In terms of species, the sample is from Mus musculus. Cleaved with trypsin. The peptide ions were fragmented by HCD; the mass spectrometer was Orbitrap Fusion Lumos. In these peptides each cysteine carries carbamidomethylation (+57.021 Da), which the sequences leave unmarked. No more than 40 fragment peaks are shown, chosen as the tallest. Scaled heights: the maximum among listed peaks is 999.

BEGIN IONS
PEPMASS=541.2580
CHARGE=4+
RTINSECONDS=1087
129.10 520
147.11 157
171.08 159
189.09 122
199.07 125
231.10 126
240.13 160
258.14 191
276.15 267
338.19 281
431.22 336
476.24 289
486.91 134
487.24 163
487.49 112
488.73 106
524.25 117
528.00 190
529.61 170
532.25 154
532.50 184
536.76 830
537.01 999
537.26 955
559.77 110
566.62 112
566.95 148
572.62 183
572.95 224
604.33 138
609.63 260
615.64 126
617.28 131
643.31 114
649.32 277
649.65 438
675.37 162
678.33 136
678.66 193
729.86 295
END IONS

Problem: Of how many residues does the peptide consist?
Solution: The peptide has 20 residues.

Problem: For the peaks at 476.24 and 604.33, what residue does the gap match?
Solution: The spacing of 128.09 matches lysine (K), whose residue mass is 128.09.

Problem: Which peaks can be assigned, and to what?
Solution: 147.11 (y1); 276.15 (y2); 476.24 (y4); 604.33 (y5); 675.37 (y6); 338.19 (y6(2+)); 431.22 (y8(2+)); 488.73 (y9(2+)); 524.25 (y10(2+)); 559.77 (y11(2+)); 617.28 (y12(2+)); 729.86 (y14(2+)); 486.91 (y14(3+)); 529.61 (y15(3+)); 572.62 (y16(3+)); 615.64 (y17(3+)); 649.32 (y18(3+)); 487.24 (y18(4+)); 678.33 (y19(3+)); 129.10 (y1-H2O); 258.14 (y2-H2O); 199.07 (b2-H2O); 189.09 (a2); 536.76 (prec-H2O(4+)); 537.01 (prec-NH3(4+)); 231.10 (internal-TE); 487.49 (y18(4+)+i); 537.26 (prec-NH3(4+)+i); 572.95 (y16(3+)+i); 649.65 (y18(3+)+i); 678.66 (y19(3+)+i)

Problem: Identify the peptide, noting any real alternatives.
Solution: ESTEEKPKDAADGEAKAEEK
Assignment confidence: 0.99